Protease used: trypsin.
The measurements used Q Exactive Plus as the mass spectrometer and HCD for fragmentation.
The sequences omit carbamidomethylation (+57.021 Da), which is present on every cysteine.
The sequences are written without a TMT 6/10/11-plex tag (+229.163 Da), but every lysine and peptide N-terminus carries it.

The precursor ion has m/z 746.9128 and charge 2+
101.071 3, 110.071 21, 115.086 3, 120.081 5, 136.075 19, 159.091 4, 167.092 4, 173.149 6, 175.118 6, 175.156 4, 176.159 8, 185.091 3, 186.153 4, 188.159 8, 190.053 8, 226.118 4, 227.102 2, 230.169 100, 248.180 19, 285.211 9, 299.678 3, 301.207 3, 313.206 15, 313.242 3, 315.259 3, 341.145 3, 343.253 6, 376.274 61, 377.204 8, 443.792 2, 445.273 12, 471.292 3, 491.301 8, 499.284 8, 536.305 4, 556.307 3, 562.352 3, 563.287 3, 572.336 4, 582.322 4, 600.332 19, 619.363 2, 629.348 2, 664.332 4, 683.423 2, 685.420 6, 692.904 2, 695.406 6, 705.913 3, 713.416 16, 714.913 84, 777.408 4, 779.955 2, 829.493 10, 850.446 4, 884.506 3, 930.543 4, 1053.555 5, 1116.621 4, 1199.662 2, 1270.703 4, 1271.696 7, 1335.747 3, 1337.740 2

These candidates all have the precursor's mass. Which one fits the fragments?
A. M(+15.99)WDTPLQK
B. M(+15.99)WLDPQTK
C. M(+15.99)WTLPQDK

Candidate C. Matches among the b and y ions: 5 for A, 5 for B and 10 for C.

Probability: 0.99
Peak labels: 376.274 -> y1; 491.301 -> y2; 619.363 -> y3; 829.493 -> y5; 930.543 -> y6; 1116.621 -> y7; 377.204 -> b1; 563.287 -> b2; 664.332 -> b3; 777.408 -> b4; 499.284 -> b2-CH4SO; 600.332 -> b3-CH4SO; 713.416 -> b4-CH4SO; 1053.555 -> b7-CH4SO; 714.913 -> precursor-CH4SO^2; 101.071 -> Imm-Q; 159.091 -> Imm-W; 230.169 -> whole tag